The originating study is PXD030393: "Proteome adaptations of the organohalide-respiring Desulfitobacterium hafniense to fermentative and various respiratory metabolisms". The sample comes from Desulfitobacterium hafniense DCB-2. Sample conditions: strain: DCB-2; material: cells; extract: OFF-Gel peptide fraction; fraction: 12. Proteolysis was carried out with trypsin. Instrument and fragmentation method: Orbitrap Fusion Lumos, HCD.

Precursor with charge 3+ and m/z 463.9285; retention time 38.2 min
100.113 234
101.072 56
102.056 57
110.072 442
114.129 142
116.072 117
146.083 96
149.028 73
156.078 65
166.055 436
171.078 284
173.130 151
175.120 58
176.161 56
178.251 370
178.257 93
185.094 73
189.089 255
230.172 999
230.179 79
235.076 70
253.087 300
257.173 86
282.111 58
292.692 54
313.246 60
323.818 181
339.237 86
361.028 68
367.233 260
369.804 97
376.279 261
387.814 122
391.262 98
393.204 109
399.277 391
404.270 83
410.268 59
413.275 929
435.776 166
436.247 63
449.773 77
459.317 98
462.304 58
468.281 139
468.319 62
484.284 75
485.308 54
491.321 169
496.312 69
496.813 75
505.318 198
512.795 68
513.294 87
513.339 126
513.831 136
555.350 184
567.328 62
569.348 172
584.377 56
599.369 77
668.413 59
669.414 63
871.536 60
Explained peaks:
imm. Q 101.072
y1-CH4SO 102.056
imm. H 110.072
y1 166.055
y2-CH4SO 189.089
tag ion 230.172
y2-H2O 235.076
y2 253.087
a1 339.237
b1 367.233
b3-H2O++ 404.270
b3++ 413.275
b2 468.281
b5-H2O++ 496.312
b5-H2O++ 13C 496.813
b5++ 505.318
b6++ 569.348
Sequences that fit:
#1 (+229.16)-HTK(+229.16)PSQSM(+15.99) [0.99]
Molecular formula: C53[13C]8H102N14[15N]2O18S | Theoretical neutral mass: 1388.7488 Da | Intensity explained: 46% | Bond coverage: 6 of 7 | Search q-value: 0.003 | Taxon: Desulfitobacterium hafniense | Specificity: one end was not made by the enzyme | Residues the ladder does not order: P4-S5